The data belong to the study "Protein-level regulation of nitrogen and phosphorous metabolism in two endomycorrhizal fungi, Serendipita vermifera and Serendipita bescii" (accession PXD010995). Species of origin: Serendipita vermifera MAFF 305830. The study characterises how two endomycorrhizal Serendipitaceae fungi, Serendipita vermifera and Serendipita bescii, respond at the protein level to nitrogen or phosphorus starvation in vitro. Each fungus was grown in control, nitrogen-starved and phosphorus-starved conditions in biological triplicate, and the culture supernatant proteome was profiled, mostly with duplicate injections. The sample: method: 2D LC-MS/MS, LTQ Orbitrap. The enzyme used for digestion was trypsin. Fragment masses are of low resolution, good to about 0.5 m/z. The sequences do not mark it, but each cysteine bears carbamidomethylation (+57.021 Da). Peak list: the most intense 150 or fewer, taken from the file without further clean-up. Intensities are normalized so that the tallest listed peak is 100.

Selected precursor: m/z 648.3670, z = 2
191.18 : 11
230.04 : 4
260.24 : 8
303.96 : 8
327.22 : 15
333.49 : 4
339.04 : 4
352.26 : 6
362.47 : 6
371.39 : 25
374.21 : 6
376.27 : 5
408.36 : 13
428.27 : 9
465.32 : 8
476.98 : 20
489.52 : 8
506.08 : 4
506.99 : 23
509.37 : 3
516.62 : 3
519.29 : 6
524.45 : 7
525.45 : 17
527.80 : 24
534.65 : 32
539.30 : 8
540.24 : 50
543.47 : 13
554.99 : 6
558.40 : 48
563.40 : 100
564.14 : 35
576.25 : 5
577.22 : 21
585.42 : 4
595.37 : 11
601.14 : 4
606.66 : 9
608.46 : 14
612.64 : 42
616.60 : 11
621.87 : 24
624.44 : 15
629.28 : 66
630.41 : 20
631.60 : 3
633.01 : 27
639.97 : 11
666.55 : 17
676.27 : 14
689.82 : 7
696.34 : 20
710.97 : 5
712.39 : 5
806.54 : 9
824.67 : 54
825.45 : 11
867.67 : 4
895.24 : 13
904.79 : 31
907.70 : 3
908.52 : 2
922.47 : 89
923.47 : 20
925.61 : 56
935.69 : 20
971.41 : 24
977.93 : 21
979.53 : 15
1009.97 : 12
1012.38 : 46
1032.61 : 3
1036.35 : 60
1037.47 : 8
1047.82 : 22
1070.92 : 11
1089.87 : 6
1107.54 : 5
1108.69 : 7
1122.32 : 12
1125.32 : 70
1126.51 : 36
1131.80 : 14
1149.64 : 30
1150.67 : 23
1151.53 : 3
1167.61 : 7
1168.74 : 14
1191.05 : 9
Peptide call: AVISTLSVENLK with a sodium ion in place of a proton (+21.982 Da) (unlocalised)
Chance of being right: 0.90
Could also be: none in contention
Organism: Serendipita vermifera
Fragment matches: y_2 = 260.24 | b_4 = 371.39 | y_3 = 374.21 | y_9++ = 506.99 | y_4 = 525.45 | y_10++ = 563.40 | b_6 = 585.42 | y_5 = 624.44 | y_7-H2O = 806.54 | y_7 = 824.67 | b_9 = 922.47 | b_9 M+1 = 923.47 | y_8 = 925.61 | y_9 = 1012.38 | b_10 = 1036.35 | b_10 M+1 = 1037.47 | y_10-H2O = 1107.54 | y_10-NH3 = 1108.69 | y_10 = 1125.32 | y_10 M+1 = 1126.51 | b_11 = 1149.64 | b_11 M+1 = 1150.67